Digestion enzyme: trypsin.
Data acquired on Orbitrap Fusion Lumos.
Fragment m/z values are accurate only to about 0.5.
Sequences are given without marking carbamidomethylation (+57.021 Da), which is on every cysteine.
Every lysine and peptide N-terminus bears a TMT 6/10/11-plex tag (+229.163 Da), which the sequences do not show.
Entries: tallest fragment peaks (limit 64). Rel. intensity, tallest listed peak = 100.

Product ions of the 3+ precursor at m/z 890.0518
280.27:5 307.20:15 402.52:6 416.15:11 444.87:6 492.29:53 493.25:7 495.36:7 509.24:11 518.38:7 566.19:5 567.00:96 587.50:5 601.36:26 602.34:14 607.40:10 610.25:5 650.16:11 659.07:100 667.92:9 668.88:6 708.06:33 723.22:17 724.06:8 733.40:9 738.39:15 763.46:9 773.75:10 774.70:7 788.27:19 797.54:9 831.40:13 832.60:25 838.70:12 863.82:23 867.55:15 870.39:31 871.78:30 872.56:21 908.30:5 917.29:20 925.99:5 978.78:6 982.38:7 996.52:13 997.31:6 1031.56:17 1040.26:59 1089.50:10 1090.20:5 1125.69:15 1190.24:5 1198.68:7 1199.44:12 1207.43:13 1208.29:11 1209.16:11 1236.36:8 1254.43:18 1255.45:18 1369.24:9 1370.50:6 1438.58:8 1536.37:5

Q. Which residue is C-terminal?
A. Arginine, i.e. R.

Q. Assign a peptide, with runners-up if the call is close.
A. KMLGEDS[Phospho]DEEEEMDTSER
Chance of being right: 99%
Other candidates: none in contention

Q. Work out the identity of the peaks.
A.
b4^2 444.87
y4 492.29
y4+i 493.25
b5^2 509.24
b6^2 567.00
b1 587.50
b7-H3PO4^2 601.36
y5 607.40
b8-H3PO4^2 659.07
b8^2 708.06
y6 738.39
b9-H2O^2 763.46
b10-H3PO4^2 788.27
b3 831.40
y7 867.55
y15-H3PO4^2 870.39
b12-H3PO4^2 917.29
b13-H3PO4^2 982.38
y8 996.52
b13^2 1031.56
b14-H3PO4^2 1040.26
y9 1125.69
b17-H3PO4^2 1198.68
y10 1254.43
y12-H3PO4 1438.58

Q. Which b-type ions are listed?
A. b1, b3, b4, b5, b6, b8 and b13.

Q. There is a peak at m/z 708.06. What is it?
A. mz=708.06; ion=b8^2; description=the first 8 residues (KMLGEDSD), charge 2+

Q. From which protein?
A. Kanadaptin (SLC4A1AP, Q9BWU0), residues 252 to 269.